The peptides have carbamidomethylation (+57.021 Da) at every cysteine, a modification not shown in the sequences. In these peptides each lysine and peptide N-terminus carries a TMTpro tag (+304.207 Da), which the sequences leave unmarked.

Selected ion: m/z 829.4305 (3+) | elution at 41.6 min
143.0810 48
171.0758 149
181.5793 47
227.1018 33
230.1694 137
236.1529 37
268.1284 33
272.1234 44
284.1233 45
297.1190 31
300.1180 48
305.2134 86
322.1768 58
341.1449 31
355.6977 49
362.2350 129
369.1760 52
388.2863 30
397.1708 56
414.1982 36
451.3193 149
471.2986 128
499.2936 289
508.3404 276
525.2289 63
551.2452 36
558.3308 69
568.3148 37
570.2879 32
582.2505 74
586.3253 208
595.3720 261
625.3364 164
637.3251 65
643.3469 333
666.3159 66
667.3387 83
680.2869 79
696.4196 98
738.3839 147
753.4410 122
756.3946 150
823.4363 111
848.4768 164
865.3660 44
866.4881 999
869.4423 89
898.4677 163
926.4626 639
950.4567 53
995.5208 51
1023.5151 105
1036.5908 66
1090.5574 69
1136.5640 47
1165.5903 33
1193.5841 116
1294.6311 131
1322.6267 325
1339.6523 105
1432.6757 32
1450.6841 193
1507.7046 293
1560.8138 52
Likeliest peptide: GHSGP(ox)P(ox)GPP(ox)GEQGLP(ox)GTSGK
Confidence in the match: 0.90
PTMs: oxidation on P5, oxidation on P6, oxidation on P9 and oxidation on P15 | Calculated monoisotopic mass: 2485.2694 Da | Share of listed intensity explained: 86% | From protein: Collagen alpha-2(XI) chain (Col11a2, Q64739) | Position in protein: 943-962 | Precursor neutral mass: 2485.270 Da
Labelled peaks: 143.0810 -> internal GP(ox)-CO, 171.0758 -> internal GP(ox), 227.1018 -> internal P(ox)P(ox), 268.1284 -> internal P(ox)GP, 272.1234 -> internal P(ox)GT, 284.1233 -> internal GP(ox)P(ox), 300.1180 -> internal P(ox)GE, 305.2134 -> whole tag, 322.1768 -> b(4)++, 341.1449 -> internal GP(ox)P(ox)G, 362.2350 -> b(1), 397.1708 -> internal PP(ox)GE, 451.3193 -> y(1), 471.2986 -> a(2), 499.2936 -> b(2), 508.3404 -> y(2), 525.2289 -> internal PP(ox)GEQ, 551.2452 -> internal P(ox)P(ox)GPP(ox)G, 558.3308 -> a(3), 568.3148 -> b(3)-H2O, 582.2505 -> internal PP(ox)GEQG, 586.3253 -> b(3), 595.3720 -> y(3), 625.3364 -> b(4)-H2O, 643.3469 -> b(4), 696.4196 -> y(4), 738.3839 -> b(5)-H2O, 753.4410 -> y(5), 756.3946 -> b(5), 848.4768 -> y(6)-H2O, 866.4881 -> y(6), 869.4423 -> b(6), 898.4677 -> a(7), 926.4626 -> b(7), 995.5208 -> a(8), 1023.5151 -> b(8), 1036.5908 -> y(8), 1136.5640 -> b(9), 1165.5903 -> a(10), 1193.5841 -> b(10), 1294.6311 -> a(11), 1322.6267 -> b(11), 1432.6757 -> b(12)-H2O, 1450.6841 -> b(12), 1507.7046 -> b(13), 1560.8138 -> y(13)

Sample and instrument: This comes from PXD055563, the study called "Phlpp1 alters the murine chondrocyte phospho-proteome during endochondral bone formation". Taxonomy: Mus musculus. Recorded for this sample: material: chondrocytes; extract: total protein (unenriched); fraction: 11. Cleaved with trypsin. The peptides were measured on Orbitrap Fusion Lumos.